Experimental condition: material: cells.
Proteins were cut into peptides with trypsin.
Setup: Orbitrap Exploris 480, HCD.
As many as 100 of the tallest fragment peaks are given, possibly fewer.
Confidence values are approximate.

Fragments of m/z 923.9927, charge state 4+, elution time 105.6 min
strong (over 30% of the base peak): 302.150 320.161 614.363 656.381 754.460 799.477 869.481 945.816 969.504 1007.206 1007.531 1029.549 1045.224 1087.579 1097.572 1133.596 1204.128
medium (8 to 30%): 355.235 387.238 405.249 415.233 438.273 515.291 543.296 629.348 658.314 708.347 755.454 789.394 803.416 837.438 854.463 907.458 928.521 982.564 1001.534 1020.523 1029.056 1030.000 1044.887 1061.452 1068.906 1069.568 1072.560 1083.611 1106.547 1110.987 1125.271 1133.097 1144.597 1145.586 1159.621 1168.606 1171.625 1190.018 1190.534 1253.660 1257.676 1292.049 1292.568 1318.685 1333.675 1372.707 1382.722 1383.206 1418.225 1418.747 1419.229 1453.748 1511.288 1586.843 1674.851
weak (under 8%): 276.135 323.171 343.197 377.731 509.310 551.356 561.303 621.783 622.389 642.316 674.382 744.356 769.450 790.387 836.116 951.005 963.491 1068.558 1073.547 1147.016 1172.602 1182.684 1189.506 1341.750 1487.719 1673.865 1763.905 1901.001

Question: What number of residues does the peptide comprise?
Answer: Residue count: 37.

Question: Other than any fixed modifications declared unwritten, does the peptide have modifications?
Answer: No, none.

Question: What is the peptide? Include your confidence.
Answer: FATIGALLAAEEVAAAHGVQVSTLDLDTEGKPATAVR
Confidence: 99%
Alternative assignments: none found

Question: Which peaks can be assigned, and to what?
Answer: b3-H2O+ at 302.150; b3+ at 320.161; int(ATIG) at 343.197; int(IGAL) at 355.235; b4-H2O+ at 415.233; y10++ at 515.291; b6-H2O+ at 543.296; b6+ at 561.303; y6+ at 614.363; y12++ at 629.348; b7-H2O+ at 656.381; b7+ at 674.382; b8-H2O+ at 769.450; y8+ at 799.477; y25+++ at 836.116; y16++ at 837.438; y9+ at 928.521; y28+++ at 945.816; y18++ at 951.005; y29+++ at 969.504; b21-H2O++ at 1001.534; y30+++ at 1007.206; y20-NH3++ at 1020.523; y20++ at 1029.056; y10+ at 1029.549; y31+++ at 1044.887; y32+++ at 1068.558; y33+++ at 1087.579; y21++ at 1097.572; y34+++ at 1125.271; y22++ at 1133.097; y22++ M+1 at 1133.596; y11+ at 1144.597; y23-H2O++ at 1159.621; y23++ at 1168.606; y24++ at 1204.128; y25++ at 1253.660; y12+ at 1257.676; y13+ at 1372.707; y27++ at 1382.722; b28++ at 1383.206; y28++ at 1418.225; y29++ at 1453.748; y15+ at 1586.843; y16+ at 1673.865; b34++ at 1674.851; y18+ at 1901.001

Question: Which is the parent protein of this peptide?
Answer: Amino acid/amide ABC transporter substrate-binding protein, HAAT family (Pden_4272, A1B9Z2), residues 52 to 88.

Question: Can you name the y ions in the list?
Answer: y6, y8, y9, y10, y11, y12, y13, y15, y16, y18, y20, y21, y22, y23, y24, y25, y27, y28, y29, y30, y31, y32, y33 and y34.